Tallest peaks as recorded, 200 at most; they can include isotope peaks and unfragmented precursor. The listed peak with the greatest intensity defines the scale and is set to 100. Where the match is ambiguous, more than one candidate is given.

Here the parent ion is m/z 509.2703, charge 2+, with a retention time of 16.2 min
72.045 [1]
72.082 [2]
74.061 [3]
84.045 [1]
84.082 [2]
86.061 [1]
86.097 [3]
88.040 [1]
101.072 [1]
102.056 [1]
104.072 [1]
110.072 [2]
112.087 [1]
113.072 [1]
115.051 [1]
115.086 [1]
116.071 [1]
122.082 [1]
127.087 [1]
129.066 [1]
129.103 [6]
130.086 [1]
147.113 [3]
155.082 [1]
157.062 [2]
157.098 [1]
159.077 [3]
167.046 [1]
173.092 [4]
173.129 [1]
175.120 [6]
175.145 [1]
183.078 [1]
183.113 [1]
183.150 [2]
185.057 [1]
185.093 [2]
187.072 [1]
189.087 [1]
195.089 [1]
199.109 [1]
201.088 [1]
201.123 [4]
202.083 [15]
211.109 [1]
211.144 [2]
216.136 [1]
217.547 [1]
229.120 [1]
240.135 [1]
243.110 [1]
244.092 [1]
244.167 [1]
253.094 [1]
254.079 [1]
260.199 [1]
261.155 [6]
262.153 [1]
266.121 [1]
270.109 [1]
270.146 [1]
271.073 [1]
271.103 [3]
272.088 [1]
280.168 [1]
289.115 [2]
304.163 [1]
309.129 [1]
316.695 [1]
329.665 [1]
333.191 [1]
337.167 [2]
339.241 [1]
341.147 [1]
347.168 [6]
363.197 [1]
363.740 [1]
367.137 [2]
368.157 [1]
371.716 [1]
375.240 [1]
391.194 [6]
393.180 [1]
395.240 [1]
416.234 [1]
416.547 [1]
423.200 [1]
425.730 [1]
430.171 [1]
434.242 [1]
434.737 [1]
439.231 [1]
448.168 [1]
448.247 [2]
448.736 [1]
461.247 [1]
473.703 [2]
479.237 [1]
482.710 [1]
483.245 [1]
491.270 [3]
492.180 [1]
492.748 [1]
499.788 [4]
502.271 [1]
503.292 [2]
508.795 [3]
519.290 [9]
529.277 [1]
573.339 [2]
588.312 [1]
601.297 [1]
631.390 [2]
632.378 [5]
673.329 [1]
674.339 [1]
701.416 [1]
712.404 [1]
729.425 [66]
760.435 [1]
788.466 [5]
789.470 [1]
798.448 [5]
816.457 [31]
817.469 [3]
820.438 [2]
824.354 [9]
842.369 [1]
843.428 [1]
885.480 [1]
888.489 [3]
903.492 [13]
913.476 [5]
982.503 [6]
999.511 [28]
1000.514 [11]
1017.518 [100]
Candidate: NSSPIKSER (99%)
Modifications: none
Molecular formula: C41H72N14O16
Error: +1.0 ppm
Intensity explained: 39%
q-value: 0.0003
Observed mass: 1016.526 Da
Annotation: [(175.120, "y(1)"), (304.163, "y(2)"), (391.194, "y(3)"), (519.290, "y(4)"), (632.378, "y(5)"), (316.695, "y(5) 2+"), (729.425, "y(6)"), (816.457, "y(7)"), (903.492, "y(8)"), (202.083, "b(2)"), (289.115, "b(3)"), (843.428, "b(8)"), (712.404, "y(6)-NH3"), (798.448, "y(7)-H2O"), (885.480, "y(8)-H2O"), (185.057, "b(2)-NH3"), (271.103, "b(3)-H2O"), (272.088, "b(3)-NH3"), (368.157, "b(4)-H2O"), (157.098, "internal SP-CO"), (183.150, "internal PI-CO"), (185.093, "internal SP"), (211.144, "internal PI"), (216.136, "internal KS"), (339.241, "internal PIK"), (84.045, "imm. E-H2O"), (84.082, "imm. K-NH3"), (86.097, "imm. L/I"), (102.056, "imm. E"), (112.087, "imm. R-NH3")]

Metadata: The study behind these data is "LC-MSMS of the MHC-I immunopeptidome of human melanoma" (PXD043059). The sample analysed here came from Homo sapiens. Experimental condition: extract: MHC class I immunoprecipitated peptides. The peptides went into the measurement without being digested by a protease. Mass spectrometer: orbitrap.